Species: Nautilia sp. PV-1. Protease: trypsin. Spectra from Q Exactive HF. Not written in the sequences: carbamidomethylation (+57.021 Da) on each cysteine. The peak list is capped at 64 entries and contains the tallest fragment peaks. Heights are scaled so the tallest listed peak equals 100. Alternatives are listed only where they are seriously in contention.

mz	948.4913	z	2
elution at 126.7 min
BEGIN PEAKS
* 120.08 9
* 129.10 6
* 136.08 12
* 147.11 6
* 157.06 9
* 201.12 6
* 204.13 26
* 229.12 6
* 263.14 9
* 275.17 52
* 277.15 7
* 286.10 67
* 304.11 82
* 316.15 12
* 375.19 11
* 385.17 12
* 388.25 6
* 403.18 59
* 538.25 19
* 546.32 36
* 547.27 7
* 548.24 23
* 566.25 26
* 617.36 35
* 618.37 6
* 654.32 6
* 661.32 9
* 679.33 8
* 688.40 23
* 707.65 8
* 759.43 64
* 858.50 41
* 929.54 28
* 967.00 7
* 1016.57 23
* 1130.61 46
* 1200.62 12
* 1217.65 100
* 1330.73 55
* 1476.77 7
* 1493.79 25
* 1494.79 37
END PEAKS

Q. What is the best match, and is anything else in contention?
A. SSEVYLSNSAVAAASAIAGK [secure, 99%]

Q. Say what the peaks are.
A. y1-H2O = 129.10, imm(Y) = 136.08, y1 = 147.11, b2-H2O = 157.06, int. LS = 201.12, y2 = 204.13, int. EV = 229.12, int. VY = 263.14, y3 = 275.17, int. YL = 277.15, b3-H2O = 286.10, b3 = 304.11, int. SEV = 316.15, a4 = 375.19, b4-H2O = 385.17, y4 = 388.25, b4 = 403.18, a5 = 538.25, y6 = 546.32, b5-H2O = 548.24, b5 = 566.25, y7 = 617.36, b6-H2O = 661.32, b6 = 679.33, y8 = 688.40, y9 = 759.43, y10 = 858.50, y11 = 929.54, y12 = 1016.57, y13 = 1130.61, y14-NH3 = 1200.62, y14 = 1217.65, y15 = 1330.73, y16-NH3 = 1476.77, y16 = 1493.79, y16 M+1 = 1494.79

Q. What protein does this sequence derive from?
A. 3-isopropylmalate dehydratase large subunit (leuC, B9L6Y8, Nautilia profundicola), residues 399 to 418.

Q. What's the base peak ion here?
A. Ion: y14. m/z: 1217.65. Corresponds to the last 14 residues (SNSAVAAASAIAGK), charge 1+.